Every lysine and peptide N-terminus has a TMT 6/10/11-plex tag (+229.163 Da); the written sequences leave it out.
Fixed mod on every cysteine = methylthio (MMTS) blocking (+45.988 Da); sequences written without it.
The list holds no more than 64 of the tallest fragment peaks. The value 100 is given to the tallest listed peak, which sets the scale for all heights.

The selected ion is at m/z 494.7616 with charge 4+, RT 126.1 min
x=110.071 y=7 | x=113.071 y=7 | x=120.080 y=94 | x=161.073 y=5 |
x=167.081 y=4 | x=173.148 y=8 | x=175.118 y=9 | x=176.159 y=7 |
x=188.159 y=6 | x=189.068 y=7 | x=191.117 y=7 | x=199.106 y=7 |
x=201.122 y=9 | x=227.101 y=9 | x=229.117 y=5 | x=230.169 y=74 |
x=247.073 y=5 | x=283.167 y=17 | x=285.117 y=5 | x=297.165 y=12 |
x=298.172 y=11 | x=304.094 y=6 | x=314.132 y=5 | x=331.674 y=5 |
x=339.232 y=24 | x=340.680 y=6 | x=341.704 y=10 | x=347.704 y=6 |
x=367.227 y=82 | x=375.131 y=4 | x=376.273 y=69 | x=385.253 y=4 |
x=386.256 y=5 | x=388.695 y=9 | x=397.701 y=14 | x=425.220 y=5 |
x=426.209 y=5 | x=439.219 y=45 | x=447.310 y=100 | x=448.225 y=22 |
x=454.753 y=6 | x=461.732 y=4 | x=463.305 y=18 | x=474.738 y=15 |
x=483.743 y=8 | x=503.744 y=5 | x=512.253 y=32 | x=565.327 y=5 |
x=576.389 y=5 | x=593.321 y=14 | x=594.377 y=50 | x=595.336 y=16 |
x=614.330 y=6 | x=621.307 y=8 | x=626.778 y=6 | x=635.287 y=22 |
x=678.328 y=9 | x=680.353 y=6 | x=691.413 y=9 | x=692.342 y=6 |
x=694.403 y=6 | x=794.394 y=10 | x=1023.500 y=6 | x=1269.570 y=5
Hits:
- HPESNTAGMDIFAK: 99%
Modifications: only the fixed ones
Elemental formula: C81[13C]8H140N20[15N]2O26S
Calculated mass: 1975.0239 Da
Share of listed intensity explained: 79%
Bond coverage: 11 of 13
Precursor neutral mass: 1975.017 Da
What each peak is:
447.31 y2
120.08 Imm-F
367.23 b1
230.17 cleaved tag
376.27 y1
594.38 y3
439.22 b6-H2O++
512.25 b8++
339.23 a1
448.23 b6++
635.29 b10++
474.74 b7-H2O++
593.32 b3
397.70 b5++
297.17 b3++
794.39 b5
388.70 b5-H2O++
201.12 internal DI-CO
227.10 internal PE
483.74 b7++
110.07 Imm-H
199.11 internal PE-CO
189.07 internal GM
304.09 internal GMD
626.78 b10-NH3++
340.68 b4++
1023.50 b8
680.35 b4
331.67 b4-H2O++
314.13 internal PES
503.74 b8-NH3++
1269.57 b10
565.33 a3
229.12 internal DI
247.07 internal MD
161.07 internal GM-CO
375.13 internal AGMD
Further peaks fit a co-eluting peptide: HLDVVDLSK (3+, m/z 495.30): y2 463.31, y3 576.39, b3 595.34, y4 691.41, b4 694.40

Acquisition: Species in the dataset: Mus musculus and Rattus norvegicus. The protein sample was treated with trypsin for digestion. Source instrument: Q Exactive HF.